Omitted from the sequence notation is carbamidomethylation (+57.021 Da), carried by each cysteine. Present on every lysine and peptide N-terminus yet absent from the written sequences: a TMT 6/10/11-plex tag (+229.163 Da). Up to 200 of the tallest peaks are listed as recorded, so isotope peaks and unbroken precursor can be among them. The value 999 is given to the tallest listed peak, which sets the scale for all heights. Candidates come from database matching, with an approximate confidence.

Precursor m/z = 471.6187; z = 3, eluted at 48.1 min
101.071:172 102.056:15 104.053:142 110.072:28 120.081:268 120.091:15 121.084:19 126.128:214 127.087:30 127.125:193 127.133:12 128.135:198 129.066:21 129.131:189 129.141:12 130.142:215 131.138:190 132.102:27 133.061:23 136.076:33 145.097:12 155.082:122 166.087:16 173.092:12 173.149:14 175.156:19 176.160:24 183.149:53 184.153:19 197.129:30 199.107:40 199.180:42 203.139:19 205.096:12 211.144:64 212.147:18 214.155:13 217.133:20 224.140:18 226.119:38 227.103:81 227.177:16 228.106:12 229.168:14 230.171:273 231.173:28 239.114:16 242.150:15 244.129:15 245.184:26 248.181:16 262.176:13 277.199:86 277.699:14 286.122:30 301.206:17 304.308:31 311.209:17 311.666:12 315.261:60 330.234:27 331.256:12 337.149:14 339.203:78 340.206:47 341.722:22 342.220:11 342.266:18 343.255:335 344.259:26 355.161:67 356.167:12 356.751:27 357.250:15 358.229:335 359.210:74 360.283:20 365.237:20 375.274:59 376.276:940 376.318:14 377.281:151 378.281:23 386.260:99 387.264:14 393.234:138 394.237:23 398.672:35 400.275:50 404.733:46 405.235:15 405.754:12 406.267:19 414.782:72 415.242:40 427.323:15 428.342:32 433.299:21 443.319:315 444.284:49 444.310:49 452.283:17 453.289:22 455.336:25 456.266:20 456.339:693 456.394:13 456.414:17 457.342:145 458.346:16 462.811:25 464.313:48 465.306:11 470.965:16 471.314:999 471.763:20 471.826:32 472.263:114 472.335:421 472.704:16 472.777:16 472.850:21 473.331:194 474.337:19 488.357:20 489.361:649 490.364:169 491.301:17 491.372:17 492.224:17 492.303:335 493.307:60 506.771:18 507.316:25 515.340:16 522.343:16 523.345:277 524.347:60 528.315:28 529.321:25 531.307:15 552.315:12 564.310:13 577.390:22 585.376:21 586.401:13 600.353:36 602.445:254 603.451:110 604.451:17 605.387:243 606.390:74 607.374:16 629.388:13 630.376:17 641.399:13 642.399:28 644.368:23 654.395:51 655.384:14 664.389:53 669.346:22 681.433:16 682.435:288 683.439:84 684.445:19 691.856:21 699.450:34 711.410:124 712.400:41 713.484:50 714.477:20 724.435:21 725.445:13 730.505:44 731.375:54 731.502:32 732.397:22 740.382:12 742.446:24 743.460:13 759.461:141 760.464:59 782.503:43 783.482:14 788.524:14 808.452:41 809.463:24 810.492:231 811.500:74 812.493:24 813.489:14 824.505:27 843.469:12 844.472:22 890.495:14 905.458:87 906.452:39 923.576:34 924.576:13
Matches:
1. YVIPGMFK: 99%
Modified residues: only the fixed ones; Theoretical neutral mass: 1411.8303 Da; Intensity explained: 34%; Cleavages seen: 7 of 7; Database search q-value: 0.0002; Protein match: Cytoplasmic aconitate hydratase (Aco1, Q63270); Residues: 603-610; Protein's organism: Rattus norvegicus; Observed mass: 1411.834 Da; Order not fixed by the main ion series: none
Peak labels: Imm-M = 104.053 | Imm-F = 120.081 | Imm-F M+1 = 121.084 | reporter ion = 126.128 | reporter ion = 127.125 | reporter ion = 127.133 | reporter ion = 128.135 | reporter ion = 129.131 | reporter ion = 129.141 | reporter ion = 130.142 | reporter ion = 131.138 | Imm-Y = 136.076 | whole tag = 230.171 | whole tag M+1 = 231.173 | y_2(2+) = 262.176 | int. PGM = 286.122 | a_1 = 365.237 | y_1 = 376.276 | y_1 M+1 = 377.281 | y_1 M+2 = 378.281 | b_1 = 393.234 | b_1 M+1 = 394.237 | y_5(2+) = 404.733 | y_5(2+) M+1 = 405.235 | b_2 = 492.303 | b_2 M+1 = 493.307 | y_2 = 523.345 | y_2 M+1 = 524.347 | a_3 = 577.390 | b_3 = 605.387 | b_3 M+1 = 606.390 | y_4 = 711.410 | b_5 = 759.461 | b_5 M+1 = 760.464 | y_5 = 808.452 | b_6 = 890.495

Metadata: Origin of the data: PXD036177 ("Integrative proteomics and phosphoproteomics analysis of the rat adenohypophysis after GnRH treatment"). The sample under study is from Rattus norvegicus. Sample details: material: adenohypophysis; multiplexed conditions: negative control and GnRH (gonadorelin) treated. Protein cleavage by trypsin. Instrument = Q Exactive HF; fragmentation = HCD.